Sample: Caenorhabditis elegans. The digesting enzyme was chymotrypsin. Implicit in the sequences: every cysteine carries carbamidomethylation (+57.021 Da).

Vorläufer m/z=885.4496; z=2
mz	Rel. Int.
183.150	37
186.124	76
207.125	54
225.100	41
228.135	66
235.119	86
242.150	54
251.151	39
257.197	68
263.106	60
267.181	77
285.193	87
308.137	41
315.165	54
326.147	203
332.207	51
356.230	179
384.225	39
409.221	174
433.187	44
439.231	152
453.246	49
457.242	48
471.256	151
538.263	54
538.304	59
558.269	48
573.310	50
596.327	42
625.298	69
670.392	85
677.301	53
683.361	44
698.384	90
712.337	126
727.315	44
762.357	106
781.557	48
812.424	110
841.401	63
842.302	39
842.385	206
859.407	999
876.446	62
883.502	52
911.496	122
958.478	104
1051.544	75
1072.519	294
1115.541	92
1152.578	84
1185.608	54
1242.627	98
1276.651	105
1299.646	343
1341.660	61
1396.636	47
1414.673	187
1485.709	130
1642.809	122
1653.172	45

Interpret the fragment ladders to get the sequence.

A precursor at m/z 885.4496 with charge 2+ means a neutral mass of 1768.885 Da.

y ladder, read from the C-terminal end, beginning with water plus a proton (19.018):
y ion 409.221: +390.203 = a gap (residues unknown)
y ion 538.263: +129.042 = E
y ion 625.298: +87.035 = S
y ion 762.357: +137.059 = H
y ion 859.407: +97.050 = P
y ion 958.478: +99.071 = V
y ion 1072.519: +114.041 = N
y ion 1185.608: +113.089 = L/I
y ion 1242.627: +57.019 = G
y ion 1299.646: +57.019 = G
y ion 1414.673: +115.027 = D
y ion 1485.709: +71.036 = A
The last y ion falls 284.18 short of MH+, which corresponds to tentatively K + R, order unknown

The b ions, taken from the N-terminus, build up from a proton (1.007):
b2 186.124: +185.117 = tentatively G + K, order unknown
b3 285.193: +99.069 = V
b4 356.230: +71.037 = A
b5 471.256: +115.026 = D
b ion 698.384: +227.128 = tentatively A + R, or L/I + N, or Q + V, order unknown
b ion 812.424: +114.040 = N
b ion 911.496: +99.072 = V

Partial sequence: [185.117]VADGGLNVPHSE[390.203]. L is written for L/I.

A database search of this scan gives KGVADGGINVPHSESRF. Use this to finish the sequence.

KG weighs 185.116, for the gap of 185.117.
SRF weighs 390.202, for the gap of 390.203.
The peptide's calculated mass is 1768.886 Da.

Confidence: 0.99
Annotated peaks:
y3 409.221
y4 538.263
y5 625.298
y6 762.357
y7 859.407
y8 958.478
y9 1072.519
y10 1185.608
y11 1242.627
y12 1299.646
y13 1414.673
y14 1485.709
b2 186.124
b3 285.193
b4 356.230
b5 471.256
b8 698.384
b9 812.424
b10 911.496
b12(2+) 573.310
y7-18 841.401
y7-17 842.385
b3-18 267.181
b5-18 453.246
a3 257.197
a8 670.392
a10 883.502
prec-18(2+) 876.446
internal PH-28 207.125
internal HS 225.100
internal IN 228.135
internal PH 235.119
internal GINV 384.225